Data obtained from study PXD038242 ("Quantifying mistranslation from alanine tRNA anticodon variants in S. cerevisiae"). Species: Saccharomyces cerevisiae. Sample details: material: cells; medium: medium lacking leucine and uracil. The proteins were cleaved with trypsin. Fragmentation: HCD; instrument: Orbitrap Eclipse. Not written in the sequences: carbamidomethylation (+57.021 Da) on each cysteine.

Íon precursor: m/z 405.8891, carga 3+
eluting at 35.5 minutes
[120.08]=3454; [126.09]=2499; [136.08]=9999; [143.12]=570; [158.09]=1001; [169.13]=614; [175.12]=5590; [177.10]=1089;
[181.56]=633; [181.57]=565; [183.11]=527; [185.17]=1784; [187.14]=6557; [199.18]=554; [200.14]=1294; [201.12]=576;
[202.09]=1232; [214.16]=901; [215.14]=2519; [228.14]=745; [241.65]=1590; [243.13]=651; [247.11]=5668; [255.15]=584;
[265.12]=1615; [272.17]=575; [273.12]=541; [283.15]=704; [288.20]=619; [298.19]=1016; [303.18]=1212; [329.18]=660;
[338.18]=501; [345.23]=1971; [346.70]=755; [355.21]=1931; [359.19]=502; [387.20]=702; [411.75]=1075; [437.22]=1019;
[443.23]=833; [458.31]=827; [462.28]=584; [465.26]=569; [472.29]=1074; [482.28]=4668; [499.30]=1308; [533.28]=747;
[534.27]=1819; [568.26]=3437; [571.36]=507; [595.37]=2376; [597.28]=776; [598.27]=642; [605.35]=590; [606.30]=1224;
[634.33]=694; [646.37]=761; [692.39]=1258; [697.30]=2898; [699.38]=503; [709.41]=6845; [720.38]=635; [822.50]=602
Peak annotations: 126.09 (immonium K(ac)-NH3), 136.08 (immonium Y), 143.12 (immonium K(ac)), 158.09 (y1-NH3), 175.12 (y1), 187.14 (internal TI-CO), 200.14 (internal IN-CO), 215.14 (internal TI), 228.14 (internal IN), 241.65 (y3 2+), 265.12 (a2), 298.19 (y4 2+), 329.18 (internal TIN), 345.23 (y2), 346.70 (y5-NH3 2+), 355.21 (y5 2+), 411.75 (y6 2+), 462.28 (y7 2+), 465.26 (y3-NH3), 482.28 (y3), 595.37 (y4), 692.39 (y5-NH3), 709.41 (y5), 822.50 (y6)
Peptide candidates:
1) EYTINLHK[Acetyl]R: secure, 99%
PTMs: acetylation on K8
Calculated mass: 1214.6408 Da
Precursor error: +3.9 ppm
Intensity explained: 57%
Bonds covered: 7 of 8
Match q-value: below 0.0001
Neutral mass: 1214.645 Da
Residues whose order the peaks leave open: E1-Y2